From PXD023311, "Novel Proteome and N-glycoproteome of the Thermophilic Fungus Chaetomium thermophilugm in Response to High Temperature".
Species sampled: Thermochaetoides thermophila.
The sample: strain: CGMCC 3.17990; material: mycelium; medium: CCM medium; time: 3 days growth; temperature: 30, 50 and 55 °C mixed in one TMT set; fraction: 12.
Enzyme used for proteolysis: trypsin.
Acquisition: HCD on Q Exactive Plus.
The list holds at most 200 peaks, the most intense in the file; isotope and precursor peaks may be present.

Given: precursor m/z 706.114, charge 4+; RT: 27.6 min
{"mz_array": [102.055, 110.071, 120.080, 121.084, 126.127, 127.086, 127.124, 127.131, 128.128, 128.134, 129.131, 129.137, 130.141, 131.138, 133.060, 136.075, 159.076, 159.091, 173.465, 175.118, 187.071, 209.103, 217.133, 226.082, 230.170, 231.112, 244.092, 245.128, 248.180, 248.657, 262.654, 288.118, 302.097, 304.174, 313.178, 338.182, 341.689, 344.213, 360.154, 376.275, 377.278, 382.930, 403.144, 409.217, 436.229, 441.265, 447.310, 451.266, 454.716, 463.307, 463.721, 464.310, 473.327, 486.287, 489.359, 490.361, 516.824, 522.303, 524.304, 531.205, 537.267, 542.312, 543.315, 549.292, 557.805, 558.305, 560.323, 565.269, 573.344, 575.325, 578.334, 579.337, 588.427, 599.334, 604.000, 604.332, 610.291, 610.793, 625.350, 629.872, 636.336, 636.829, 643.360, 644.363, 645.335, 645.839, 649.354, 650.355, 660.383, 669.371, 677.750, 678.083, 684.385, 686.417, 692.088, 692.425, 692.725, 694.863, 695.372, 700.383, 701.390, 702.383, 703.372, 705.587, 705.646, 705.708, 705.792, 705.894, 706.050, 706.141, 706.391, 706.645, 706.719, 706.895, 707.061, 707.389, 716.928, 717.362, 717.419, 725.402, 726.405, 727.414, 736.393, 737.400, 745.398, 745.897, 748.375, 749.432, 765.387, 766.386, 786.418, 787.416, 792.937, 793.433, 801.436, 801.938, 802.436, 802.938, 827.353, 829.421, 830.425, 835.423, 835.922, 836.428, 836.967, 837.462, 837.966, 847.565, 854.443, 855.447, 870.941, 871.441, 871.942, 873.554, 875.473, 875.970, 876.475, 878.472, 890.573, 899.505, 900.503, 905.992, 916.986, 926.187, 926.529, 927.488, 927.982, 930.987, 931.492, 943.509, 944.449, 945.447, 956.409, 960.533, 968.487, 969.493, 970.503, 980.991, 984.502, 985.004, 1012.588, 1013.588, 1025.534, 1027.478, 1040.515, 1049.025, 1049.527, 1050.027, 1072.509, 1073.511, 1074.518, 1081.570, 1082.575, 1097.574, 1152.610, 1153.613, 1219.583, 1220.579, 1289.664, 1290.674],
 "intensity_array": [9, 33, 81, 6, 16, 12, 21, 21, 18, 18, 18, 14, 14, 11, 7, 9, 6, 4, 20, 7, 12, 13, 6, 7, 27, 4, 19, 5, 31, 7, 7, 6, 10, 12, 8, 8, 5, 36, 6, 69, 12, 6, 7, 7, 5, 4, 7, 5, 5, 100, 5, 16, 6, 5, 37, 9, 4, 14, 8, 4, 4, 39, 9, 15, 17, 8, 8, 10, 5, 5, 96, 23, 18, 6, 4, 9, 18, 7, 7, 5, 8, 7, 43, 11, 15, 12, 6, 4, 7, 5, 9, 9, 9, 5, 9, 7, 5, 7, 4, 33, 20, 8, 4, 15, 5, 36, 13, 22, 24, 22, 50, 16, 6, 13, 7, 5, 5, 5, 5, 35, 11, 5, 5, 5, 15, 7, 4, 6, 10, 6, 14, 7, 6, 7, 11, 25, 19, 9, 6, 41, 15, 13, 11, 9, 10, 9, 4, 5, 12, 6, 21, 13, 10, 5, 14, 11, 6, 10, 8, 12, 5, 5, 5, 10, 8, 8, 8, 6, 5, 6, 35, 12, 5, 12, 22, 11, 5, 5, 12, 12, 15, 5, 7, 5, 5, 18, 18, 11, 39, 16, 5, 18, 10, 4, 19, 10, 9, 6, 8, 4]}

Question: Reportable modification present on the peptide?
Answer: Yes, the peptide has a TMT 6/10/11-plex tag on the N-terminus and a TMT 6/10/11-plex tag on K21.

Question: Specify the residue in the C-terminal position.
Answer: It is lysine (K).

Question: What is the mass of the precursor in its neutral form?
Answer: A neutral mass of 2820.427 Da follows from (m/z − 1.00728) × 4.

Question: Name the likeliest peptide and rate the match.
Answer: [TMT6plex]-NPTTGEDQFITVHALNEFDSK[TMT6plex], probability 0.99

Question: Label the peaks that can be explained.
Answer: 102.06 (imm. E), 110.07 (imm. H), 120.08 (imm. F), 121.08 (imm. F iso1), 126.13 (reporter), 127.12 (reporter), 127.13 (reporter), 128.13 (reporter), 128.13 (reporter), 129.13 (reporter), 129.14 (reporter), 130.14 (reporter), 131.14 (reporter), 159.08 (internal-TG), 187.07 (internal-GE), 209.10 (internal-HA), 230.17 (intact tag), 244.09 (internal-DQ), 288.12 (internal-TGE), 302.10 (internal-GED), 338.18 (internal-TVH), 344.21 (b(1)), 376.28 (y(1)), 377.28 (y(1) iso1), 403.14 (internal-TGED), 409.22 (internal-TVHA), 436.23 (internal-HALN), 441.27 (b(2)), 451.27 (internal-ITVH), 463.31 (y(2)), 464.31 (y(2) iso1), 524.30 (b(3)-H2O), 542.31 (b(3)), 543.32 (b(3) iso1), 560.32 (y(3)-H2O), 578.33 (y(3)), 579.34 (y(3) iso1), 625.35 (b(4)-H2O), 636.34 (y(9)-H2O^2), 636.83 (y(9)-NH3^2), 643.36 (b(4)), 644.36 (b(4) iso1), 645.34 (y(9)^2), 645.84 (y(9)^2 iso1), 700.38 (b(5)), 701.39 (b(5) iso1), 707.39 (y(4)-H2O), 725.40 (y(4)), 726.41 (y(4) iso1), 727.41 (y(4) iso2), 736.39 (y(11)-H2O^2), 745.40 (y(11)^2), 745.90 (y(11)^2 iso1), 792.94 (y(12)-H2O^2), 793.43 (y(12)-H2O^2 iso1), 801.94 (y(12)^2), 802.44 (y(12)^2 iso1), 802.94 (y(12)^2 iso2), 829.42 (b(6)), 830.43 (b(6) iso1), 835.42 (b(13)^2), 835.92 (b(13)^2 iso1), 836.43 (b(13)^2 iso2), 854.44 (y(5)), 855.45 (y(5) iso1), 870.94 (b(14)^2), 871.44 (b(14)^2 iso1), 871.94 (b(14)^2 iso2), 875.47 (y(13)^2), 875.97 (y(13)^2 iso1), 876.48 (y(13)^2 iso2), 927.49 (b(15)^2), 927.98 (b(15)^2 iso1), 930.99 (y(14)-NH3^2), 931.49 (y(14)-NH3^2 iso1), 944.45 (b(7)), 945.45 (b(7) iso1), 968.49 (y(6)), 969.49 (y(6) iso1), 970.50 (y(6) iso2), 984.50 (b(16)^2), 985.00 (b(16)^2 iso1), 1040.52 (b(17)-NH3^2), 1049.03 (b(17)^2), 1049.53 (b(17)^2 iso1), 1050.03 (b(17)^2 iso2), 1072.51 (b(8)), 1073.51 (b(8) iso1), 1074.52 (b(8) iso2), 1081.57 (y(7)), 1082.58 (y(7) iso1), 1152.61 (y(8)), 1153.61 (y(8) iso1), 1219.58 (b(9)), 1220.58 (b(9) iso1), 1289.66 (y(9)), 1290.67 (y(9) iso1)

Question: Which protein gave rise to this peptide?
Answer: Eukaryotic translation initiation factor 3 subunit D (CTHT_0003590, G0RZN4, Chaetomium thermophilum), residues 408 to 428.

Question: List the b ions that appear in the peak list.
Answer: b1, b2, b3, b4, b5, b6, b7, b8, b9, b13, b14, b15, b16 and b17.